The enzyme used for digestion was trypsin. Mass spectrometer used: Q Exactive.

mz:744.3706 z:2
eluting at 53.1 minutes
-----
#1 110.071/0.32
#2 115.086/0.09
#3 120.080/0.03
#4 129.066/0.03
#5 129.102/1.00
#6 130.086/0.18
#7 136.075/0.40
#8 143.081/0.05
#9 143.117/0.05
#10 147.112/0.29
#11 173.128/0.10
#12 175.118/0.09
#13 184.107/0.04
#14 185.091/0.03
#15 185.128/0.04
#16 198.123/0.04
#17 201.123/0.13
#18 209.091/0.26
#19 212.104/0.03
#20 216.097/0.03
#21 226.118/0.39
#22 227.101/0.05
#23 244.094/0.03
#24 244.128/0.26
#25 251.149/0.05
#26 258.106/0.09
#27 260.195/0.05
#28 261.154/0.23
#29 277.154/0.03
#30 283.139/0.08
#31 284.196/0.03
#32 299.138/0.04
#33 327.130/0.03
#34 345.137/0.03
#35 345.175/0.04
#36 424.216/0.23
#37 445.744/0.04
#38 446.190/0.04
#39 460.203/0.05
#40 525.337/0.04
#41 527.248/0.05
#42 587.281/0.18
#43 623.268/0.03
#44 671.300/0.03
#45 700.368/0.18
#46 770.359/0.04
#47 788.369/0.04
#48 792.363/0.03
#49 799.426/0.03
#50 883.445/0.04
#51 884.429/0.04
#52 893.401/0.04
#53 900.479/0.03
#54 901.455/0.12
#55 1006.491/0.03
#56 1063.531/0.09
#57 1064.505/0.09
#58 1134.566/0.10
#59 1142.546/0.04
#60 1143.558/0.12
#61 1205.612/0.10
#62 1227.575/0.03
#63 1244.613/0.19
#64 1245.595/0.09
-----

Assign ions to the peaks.
y1-H2O at 129.102 | imm. Y at 136.075 | b2-H2O at 226.118 | y1 at 147.112 | b2 at 244.128 | y2 at 261.154 | y3 at 424.216 | y10 at 1244.613 | y5 at 700.368 | y4 at 587.281 | y1-NH3 at 130.086 | int. TV at 201.123 | b8 at 901.455 | y9 at 1143.558 | int. TV-CO at 173.128 | b9 at 1064.505 | b2-NH3 at 227.101 | b4 at 460.203 | b7-H2O at 770.359 | b7 at 788.369 | b3 at 345.175 | b8-H2O at 883.445 | b8-NH3 at 884.429 | int. YY-CO at 299.138 | int. DQ-CO at 216.097 | y7 at 900.479 | y6 at 799.426 | b6-H2O at 671.300 | int. DQ at 244.094 | b10 at 1227.575 | int. YY at 327.130 | int. LY at 277.154 | int. TDQ at 345.137

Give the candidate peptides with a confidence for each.
1) DKTDQTVLYYNK	99%

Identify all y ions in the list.
y1, y2, y3, y4, y5, y6, y7, y9 and y10.

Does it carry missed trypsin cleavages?
Missed after K2; count 1.